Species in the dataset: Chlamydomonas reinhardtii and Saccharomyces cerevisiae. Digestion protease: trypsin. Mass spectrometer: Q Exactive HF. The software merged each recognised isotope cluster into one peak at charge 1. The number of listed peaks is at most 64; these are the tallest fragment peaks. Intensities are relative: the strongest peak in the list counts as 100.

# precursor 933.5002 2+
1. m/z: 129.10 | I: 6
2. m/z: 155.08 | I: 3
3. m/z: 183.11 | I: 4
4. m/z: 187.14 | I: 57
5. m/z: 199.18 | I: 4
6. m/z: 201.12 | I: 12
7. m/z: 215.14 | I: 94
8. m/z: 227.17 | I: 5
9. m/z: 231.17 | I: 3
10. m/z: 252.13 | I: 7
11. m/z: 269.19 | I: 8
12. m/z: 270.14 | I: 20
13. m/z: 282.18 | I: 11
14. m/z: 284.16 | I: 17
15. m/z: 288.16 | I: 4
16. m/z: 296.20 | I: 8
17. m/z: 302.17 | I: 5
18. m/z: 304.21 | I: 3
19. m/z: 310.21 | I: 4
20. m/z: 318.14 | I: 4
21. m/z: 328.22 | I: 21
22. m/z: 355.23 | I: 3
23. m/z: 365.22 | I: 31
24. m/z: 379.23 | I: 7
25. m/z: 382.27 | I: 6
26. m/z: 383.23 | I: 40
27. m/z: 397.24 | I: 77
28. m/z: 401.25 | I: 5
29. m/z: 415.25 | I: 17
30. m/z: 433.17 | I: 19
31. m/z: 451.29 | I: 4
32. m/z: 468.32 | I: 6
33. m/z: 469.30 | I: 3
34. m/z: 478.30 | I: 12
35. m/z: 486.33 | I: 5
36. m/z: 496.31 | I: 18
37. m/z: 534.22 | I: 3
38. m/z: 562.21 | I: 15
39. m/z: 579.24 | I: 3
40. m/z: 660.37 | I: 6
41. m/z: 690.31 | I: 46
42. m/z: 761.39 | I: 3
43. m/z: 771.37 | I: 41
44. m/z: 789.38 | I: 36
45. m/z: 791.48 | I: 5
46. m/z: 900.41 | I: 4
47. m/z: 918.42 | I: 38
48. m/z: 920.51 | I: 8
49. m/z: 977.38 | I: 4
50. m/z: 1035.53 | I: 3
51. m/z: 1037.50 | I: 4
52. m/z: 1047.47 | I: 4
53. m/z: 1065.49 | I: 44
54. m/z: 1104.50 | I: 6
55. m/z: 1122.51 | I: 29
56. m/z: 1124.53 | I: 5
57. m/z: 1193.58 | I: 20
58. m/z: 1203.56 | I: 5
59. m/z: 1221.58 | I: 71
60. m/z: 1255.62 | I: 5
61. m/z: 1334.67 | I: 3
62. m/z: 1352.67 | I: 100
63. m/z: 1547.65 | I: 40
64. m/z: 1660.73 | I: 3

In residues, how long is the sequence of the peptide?
Residues: 17.

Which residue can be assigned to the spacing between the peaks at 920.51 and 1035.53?
For a gap of 115.02, the match is aspartate (D), with residue mass 115.03.

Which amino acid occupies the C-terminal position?
Leucine or isoleucine, symbol L/I.

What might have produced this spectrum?
TLLSVPGYDEKVEFGVL, almost certain

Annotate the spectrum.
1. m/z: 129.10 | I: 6 ?
2. m/z: 155.08 | I: 3 ?
3. m/z: 183.11 | I: 4 ?
4. m/z: 187.14 | I: 57 a2
5. m/z: 199.18 | I: 4 ?
6. m/z: 201.12 | I: 12 ?
7. m/z: 215.14 | I: 94 b2
8. m/z: 227.17 | I: 5 ?
9. m/z: 231.17 | I: 3 y2
10. m/z: 252.13 | I: 7 ?
11. m/z: 269.19 | I: 8 ?
12. m/z: 270.14 | I: 20 ?
13. m/z: 282.18 | I: 11 ?
14. m/z: 284.16 | I: 17 internal SVP
15. m/z: 288.16 | I: 4 ?
16. m/z: 296.20 | I: 8 ?
17. m/z: 302.17 | I: 5 ?
18. m/z: 304.21 | I: 3 ?
19. m/z: 310.21 | I: 4 b3-H2O
20. m/z: 318.14 | I: 4 internal PGY
21. m/z: 328.22 | I: 21 b3
22. m/z: 355.23 | I: 3 ?
23. m/z: 365.22 | I: 31 ?
24. m/z: 379.23 | I: 7 ?
25. m/z: 382.27 | I: 6 ?
26. m/z: 383.23 | I: 40 ?
27. m/z: 397.24 | I: 77 b4-H2O
28. m/z: 401.25 | I: 5 ?
29. m/z: 415.25 | I: 17 b4
30. m/z: 433.17 | I: 19 internal PGYD
31. m/z: 451.29 | I: 4 ?
32. m/z: 468.32 | I: 6 ?
33. m/z: 469.30 | I: 3 ?
34. m/z: 478.30 | I: 12 ?
35. m/z: 486.33 | I: 5 ?
36. m/z: 496.31 | I: 18 b5-H2O
37. m/z: 534.22 | I: 3 ?
38. m/z: 562.21 | I: 15 internal PGYDE
39. m/z: 579.24 | I: 3 ?
40. m/z: 660.37 | I: 6 ?
41. m/z: 690.31 | I: 46 internal PGYDEK
42. m/z: 761.39 | I: 3 ?
43. m/z: 771.37 | I: 41 ?
44. m/z: 789.38 | I: 36 ?
45. m/z: 791.48 | I: 5 ?
46. m/z: 900.41 | I: 4 ?
47. m/z: 918.42 | I: 38 ?
48. m/z: 920.51 | I: 8 y8
49. m/z: 977.38 | I: 4 ?
50. m/z: 1035.53 | I: 3 y9
51. m/z: 1037.50 | I: 4 ?
52. m/z: 1047.47 | I: 4 ?
53. m/z: 1065.49 | I: 44 ?
54. m/z: 1104.50 | I: 6 ?
55. m/z: 1122.51 | I: 29 ?
56. m/z: 1124.53 | I: 5 ?
57. m/z: 1193.58 | I: 20 ?
58. m/z: 1203.56 | I: 5 ?
59. m/z: 1221.58 | I: 71 ?
60. m/z: 1255.62 | I: 5 y11
61. m/z: 1334.67 | I: 3 y12-H2O
62. m/z: 1352.67 | I: 100 y12
63. m/z: 1547.65 | I: 40 ?
64. m/z: 1660.73 | I: 3 ?

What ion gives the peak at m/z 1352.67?
The peak at m/z 1352.67 belongs to y12, i.e. the last 12 residues (PGYDEKVEFGVL), charge 1+.

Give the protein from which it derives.
Valine--tRNA ligase, mitochondrial (VAS1, P07806, Saccharomyces cerevisiae), residues 345 to 361.

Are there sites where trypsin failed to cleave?
1: after K11.

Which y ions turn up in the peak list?
y2, y8, y9, y11 and y12.